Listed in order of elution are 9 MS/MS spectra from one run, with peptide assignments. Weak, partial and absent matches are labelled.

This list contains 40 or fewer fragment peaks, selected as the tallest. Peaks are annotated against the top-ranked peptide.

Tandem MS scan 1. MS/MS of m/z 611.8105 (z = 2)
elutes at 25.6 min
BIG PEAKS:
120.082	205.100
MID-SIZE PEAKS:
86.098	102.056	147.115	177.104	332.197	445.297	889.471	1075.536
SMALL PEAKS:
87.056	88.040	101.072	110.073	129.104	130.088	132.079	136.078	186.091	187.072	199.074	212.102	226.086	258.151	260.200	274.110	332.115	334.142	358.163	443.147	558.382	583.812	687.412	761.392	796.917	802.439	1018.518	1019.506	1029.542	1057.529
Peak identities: [(86.098, "imm. L/I"), (88.040, "imm. D"), (101.072, "imm. Q"), (102.056, "imm. E"), (120.082, "imm. F"), (129.104, "y1-H2O"), (130.088, "y1-NH3"), (147.115, "y1"), (177.104, "a2"), (186.091, "int. GQ"), (187.072, "int. GE"), (205.100, "b2"), (258.151, "y2-NH3"), (332.115, "int. ESD"), (332.197, "y3"), (334.142, "b3"), (358.163, "int. DEL"), (687.412, "y6"), (802.439, "y7"), (889.471, "y8"), (1018.518, "y9"), (1057.529, "y10-H2O"), (1075.536, "y10")]
Putative peptide: FGESDELIGQK [99%]
Modified residues: none | Error: +15.3 ppm | Share of listed intensity explained: 82% | Bonds covered: 7 of 10

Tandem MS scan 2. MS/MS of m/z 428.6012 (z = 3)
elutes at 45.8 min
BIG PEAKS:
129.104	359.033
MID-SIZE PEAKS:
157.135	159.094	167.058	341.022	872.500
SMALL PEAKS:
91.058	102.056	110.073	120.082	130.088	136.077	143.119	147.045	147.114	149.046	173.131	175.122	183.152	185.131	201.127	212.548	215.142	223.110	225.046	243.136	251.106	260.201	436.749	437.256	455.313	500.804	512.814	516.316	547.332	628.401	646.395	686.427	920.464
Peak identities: [(102.056, "imm. E"), (129.104, "y1-H2O"), (130.088, "y1-NH3"), (147.114, "y1"), (157.135, "a2"), (159.094, "imm. W"), (185.131, "b2"), (260.201, "y2"), (436.749, "y7++"), (500.804, "y8++"), (547.332, "y4"), (628.401, "y5-H2O"), (646.395, "y5"), (872.500, "y7")]
Putative peptide: ALVKPEVWTLK [99%]
Modified residues: none | Error: +13.1 ppm | Share of listed intensity explained: 33% | Bonds covered: 7 of 10

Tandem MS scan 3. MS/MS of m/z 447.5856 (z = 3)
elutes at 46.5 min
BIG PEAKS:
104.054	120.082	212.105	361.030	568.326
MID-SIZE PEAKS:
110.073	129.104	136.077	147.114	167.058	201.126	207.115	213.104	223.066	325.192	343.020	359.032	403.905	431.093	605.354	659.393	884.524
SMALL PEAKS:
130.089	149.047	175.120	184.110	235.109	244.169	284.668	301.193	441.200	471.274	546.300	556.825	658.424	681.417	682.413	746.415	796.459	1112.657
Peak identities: [(104.054, "imm. M"), (129.104, "y1-H2O"), (130.089, "y1-NH3"), (147.114, "y1"), (244.169, "y2"), (301.193, "y3"), (403.905, "y11+++"), (556.825, "y10++"), (605.354, "y11++"), (884.524, "y8"), (1112.657, "y10")]
Putative peptide: MPDIDLNLKGPK [45%]; or MPDLDLNLKGPK [45%]

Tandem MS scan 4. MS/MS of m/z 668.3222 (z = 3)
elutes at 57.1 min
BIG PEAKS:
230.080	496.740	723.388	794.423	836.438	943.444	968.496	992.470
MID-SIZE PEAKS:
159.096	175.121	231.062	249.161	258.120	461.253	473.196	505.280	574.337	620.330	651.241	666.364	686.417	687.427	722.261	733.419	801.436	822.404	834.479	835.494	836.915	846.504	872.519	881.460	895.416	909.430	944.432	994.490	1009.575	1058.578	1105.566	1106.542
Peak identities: [(175.121, "y1"), (505.280, "y9++")]
Putative peptide: GGGC[Carbamidomethyl]SEMLMAHAVTQLANR [40%]

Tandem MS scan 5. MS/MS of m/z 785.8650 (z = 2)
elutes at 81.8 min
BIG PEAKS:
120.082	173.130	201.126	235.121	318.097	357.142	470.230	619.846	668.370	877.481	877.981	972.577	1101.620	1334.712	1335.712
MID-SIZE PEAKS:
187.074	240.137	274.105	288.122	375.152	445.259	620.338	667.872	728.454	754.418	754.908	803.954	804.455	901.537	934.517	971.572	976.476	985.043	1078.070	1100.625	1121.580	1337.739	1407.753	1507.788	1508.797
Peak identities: none
Putative peptide: unknown

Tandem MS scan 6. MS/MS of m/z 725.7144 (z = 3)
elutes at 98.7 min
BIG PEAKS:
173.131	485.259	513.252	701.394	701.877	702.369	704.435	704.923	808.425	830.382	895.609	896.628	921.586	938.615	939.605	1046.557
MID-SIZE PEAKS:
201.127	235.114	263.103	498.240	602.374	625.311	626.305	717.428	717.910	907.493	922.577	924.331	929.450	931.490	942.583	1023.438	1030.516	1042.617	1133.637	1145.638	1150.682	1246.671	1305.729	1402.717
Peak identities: [(201.127, "a2"), (830.382, "b8"), (929.450, "b9"), (1046.557, "y8"), (1145.638, "y9"), (1246.671, "y10")]
Putative peptide: IDGD[Dehydrated]KDGFVTVDELKDWIK [10%]; or ID[Dehydrated]GDKDGFVTVDELKDWIK [10%]; or IDGDKD[Dehydrated]GFVTVDELKDWIK [10%]

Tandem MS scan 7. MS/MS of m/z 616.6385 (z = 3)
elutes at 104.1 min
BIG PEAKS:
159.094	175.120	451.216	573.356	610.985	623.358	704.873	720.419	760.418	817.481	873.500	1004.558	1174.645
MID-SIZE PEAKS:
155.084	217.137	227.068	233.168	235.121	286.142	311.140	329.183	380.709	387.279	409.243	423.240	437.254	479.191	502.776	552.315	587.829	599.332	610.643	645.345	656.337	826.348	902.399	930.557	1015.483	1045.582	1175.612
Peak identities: [(159.094, "imm. W"), (175.120, "y1"), (227.068, "b2-NH3"), (286.142, "int. DAV"), (380.709, "y6++"), (437.254, "y7++"), (502.776, "y8++"), (552.315, "y9++"), (587.829, "y10++"), (623.358, "y5"), (645.345, "y11++"), (760.418, "y6"), (826.348, "b7-H2O"), (873.500, "y7"), (1174.645, "y10")]
Putative peptide: QDEWDAVMLHSFTLR [99%]
Modified residues: none | Error: +14.3 ppm | Share of listed intensity explained: 41% | Bonds covered: 8 of 14

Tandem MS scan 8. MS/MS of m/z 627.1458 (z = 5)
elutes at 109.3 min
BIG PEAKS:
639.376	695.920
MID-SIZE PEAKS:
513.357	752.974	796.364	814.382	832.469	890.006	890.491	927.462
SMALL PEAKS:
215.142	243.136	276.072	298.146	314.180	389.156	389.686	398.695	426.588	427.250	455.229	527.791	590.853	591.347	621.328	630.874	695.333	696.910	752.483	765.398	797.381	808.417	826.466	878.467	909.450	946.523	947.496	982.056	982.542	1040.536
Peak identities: [(215.142, "int. LE-CO"), (243.136, "int. LE"), (389.156, "int. LDC[Carbamidomethyl]"), (398.695, "b9-H2O++"), (426.588, "y11+++"), (455.229, "b10-H2O++"), (513.357, "y4"), (590.853, "y10++"), (630.874, "y11-NH3++"), (639.376, "y11++"), (695.920, "y12++"), (796.364, "b9-H2O"), (814.382, "b9"), (826.466, "y7"), (832.469, "y14++"), (890.006, "y15++"), (909.450, "b10-H2O"), (927.462, "b10"), (946.523, "y16++"), (982.056, "y17++"), (1040.536, "b11")]
Putative peptide: KDGNASGTT[Dehydrated]LLEALDC[Carbamidomethyl]ILPPTRPTDKPLR [10%]; or KDGNASGT[Dehydrated]TLLEALDC[Carbamidomethyl]ILPPTRPTDKPLR [10%]; or KD[Dehydrated]GNASGTTLLEALDC[Carbamidomethyl]ILPPTRPTDKPLR [10%]; or KDGNAS[Dehydrated]GTTLLEALDC[Carbamidomethyl]ILPPTRPTDKPLR [10%]

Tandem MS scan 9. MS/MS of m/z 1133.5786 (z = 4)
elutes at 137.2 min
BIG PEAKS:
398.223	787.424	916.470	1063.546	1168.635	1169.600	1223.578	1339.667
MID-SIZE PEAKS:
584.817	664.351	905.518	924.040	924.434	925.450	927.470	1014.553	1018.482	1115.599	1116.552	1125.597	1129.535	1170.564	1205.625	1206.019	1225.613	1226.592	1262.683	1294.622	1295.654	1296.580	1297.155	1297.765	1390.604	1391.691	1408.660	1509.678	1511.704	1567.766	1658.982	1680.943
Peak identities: none
Putative peptide: no reliable match

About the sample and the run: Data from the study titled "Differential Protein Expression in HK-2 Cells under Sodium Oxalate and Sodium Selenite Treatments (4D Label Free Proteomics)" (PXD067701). The sample derives from Homo sapiens. Experimental condition: strain: HK-2; material: cells. Digestion: trypsin. Peptides were fragmented with HCD and the spectra were recorded on Q Exactive.